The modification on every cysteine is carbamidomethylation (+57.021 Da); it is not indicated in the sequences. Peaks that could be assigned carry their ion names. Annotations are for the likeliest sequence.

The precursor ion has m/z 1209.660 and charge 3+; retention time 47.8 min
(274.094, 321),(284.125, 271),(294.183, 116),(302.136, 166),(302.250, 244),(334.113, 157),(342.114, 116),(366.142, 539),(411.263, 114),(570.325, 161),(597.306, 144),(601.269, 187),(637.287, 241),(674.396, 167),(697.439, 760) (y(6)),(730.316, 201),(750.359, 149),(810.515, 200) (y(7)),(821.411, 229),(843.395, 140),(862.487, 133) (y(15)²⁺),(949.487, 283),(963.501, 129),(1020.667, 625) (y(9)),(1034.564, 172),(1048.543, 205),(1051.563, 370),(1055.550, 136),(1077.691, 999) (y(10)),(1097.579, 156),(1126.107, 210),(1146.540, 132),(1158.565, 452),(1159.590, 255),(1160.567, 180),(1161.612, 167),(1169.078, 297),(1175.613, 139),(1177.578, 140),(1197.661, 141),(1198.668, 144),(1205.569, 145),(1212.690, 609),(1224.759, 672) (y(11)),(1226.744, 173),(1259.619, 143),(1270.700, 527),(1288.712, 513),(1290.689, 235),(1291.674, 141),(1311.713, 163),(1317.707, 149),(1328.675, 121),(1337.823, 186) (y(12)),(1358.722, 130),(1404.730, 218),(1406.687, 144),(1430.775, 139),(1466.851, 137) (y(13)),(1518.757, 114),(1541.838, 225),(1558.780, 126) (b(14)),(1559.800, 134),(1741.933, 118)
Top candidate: YIAPTVLVDVQETEPVM[Oxidation]QEEIFGPILPIVNVR via the M+2 peak
Estimated confidence: 0.75
Other possibilities: YIAPTVLVDVQETEP[Oxidation]VMQEEIFGPILPIVNVR via the M+2 peak (0.05); something else (0.20)
Positional isomers that this scan does not fully resolve.
Measured neutral mass: 3625.958 Da (M+2 peak)

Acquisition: Sampled organism(s): Equus caballus. Sample conditions: material: airway mucus from bronchoalveolar lavage fluid; extract: Alcian Blue precipitated mucus pellet, FASP tryptic digest. Cleavage enzyme: trypsin. Mass spectrometer: Q Exactive HF. Fragmentation method: HCD.